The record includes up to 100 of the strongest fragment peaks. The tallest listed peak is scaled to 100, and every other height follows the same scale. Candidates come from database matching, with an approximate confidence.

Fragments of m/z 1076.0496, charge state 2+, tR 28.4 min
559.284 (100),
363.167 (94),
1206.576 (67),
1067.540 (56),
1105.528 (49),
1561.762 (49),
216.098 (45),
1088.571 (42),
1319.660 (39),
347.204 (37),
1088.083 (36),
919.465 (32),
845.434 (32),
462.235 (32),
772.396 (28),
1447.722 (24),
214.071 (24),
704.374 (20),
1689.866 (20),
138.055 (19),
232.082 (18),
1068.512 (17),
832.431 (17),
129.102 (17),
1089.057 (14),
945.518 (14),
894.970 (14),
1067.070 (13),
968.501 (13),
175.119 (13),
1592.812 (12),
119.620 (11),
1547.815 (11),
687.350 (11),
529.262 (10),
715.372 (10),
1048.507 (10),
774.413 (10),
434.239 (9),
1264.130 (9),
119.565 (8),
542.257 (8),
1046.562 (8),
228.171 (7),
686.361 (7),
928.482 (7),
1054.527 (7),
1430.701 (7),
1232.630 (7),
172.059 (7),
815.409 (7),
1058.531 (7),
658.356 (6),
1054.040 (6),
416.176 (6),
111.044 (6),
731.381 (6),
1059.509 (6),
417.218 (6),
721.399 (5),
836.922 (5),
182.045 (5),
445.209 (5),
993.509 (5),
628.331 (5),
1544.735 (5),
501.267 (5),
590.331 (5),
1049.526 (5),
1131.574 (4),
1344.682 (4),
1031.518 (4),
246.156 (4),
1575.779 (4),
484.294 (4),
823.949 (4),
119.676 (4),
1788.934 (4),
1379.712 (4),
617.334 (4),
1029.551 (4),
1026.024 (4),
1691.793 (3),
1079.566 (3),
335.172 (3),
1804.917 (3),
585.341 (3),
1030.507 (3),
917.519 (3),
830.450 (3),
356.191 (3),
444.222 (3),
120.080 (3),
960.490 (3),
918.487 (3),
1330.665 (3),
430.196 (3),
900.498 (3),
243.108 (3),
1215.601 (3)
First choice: TNFVKNQLTGEFGGVPDTAR (confidence 99%)
Modifications: none | Elemental formula: C94H147N27O31 | Calculated monoisotopic mass: 2150.0756 Da | Precursor mass error: +4.2 ppm | Share of listed intensity explained: 70% | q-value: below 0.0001 | Protein's organism: Cellulophaga lytica
Fragment ions: 175.12: y1, 246.16: y2, 347.20: y3, 559.28: y5, 658.36: y6, 715.37: y7, 772.40: y8, 919.47: y9, 1048.51: y10, 1105.53: y11, 1206.58: y12, 1319.66: y13, 1447.72: y14, 1561.76: y15, 1788.93: y17, 894.97: y17++, 968.50: y18++, 216.10: b2, 363.17: b3, 462.24: b4, 590.33: b5, 704.37: b6, 832.43: b7, 945.52: b8, 1046.56: b9, 1232.63: b11, 1592.81: b15, 1689.87: b16, 845.43: b16++, 542.26: y5-NH3, 1430.70: y14-NH3, 1544.74: y15-NH3, 444.22: b4-H2O, 445.21: b4-NH3, 686.36: b6-H2O, 687.35: b6-NH3, 815.41: b7-NH3, 928.48: b8-NH3, 1215.60: b11-NH3, 1575.78: b15-NH3, 836.92: b16-NH3++, 335.17: a3, 434.24: a4, 917.52: a8, 1067.54: parent-NH3++, 228.17: int(VK), 243.11: int(NQ), 356.19: int(NQL), 120.08: Imm-F

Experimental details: The study's record names Cellulophaga lytica and Pseudosulfitobacter pseudonitzschiae. Sample details: material: cells from agar colonies; medium: RMAR agar (1.2% agar). The protease here was trypsin. Recorded with HCD fragmentation (instrument: Orbitrap Exploris 480).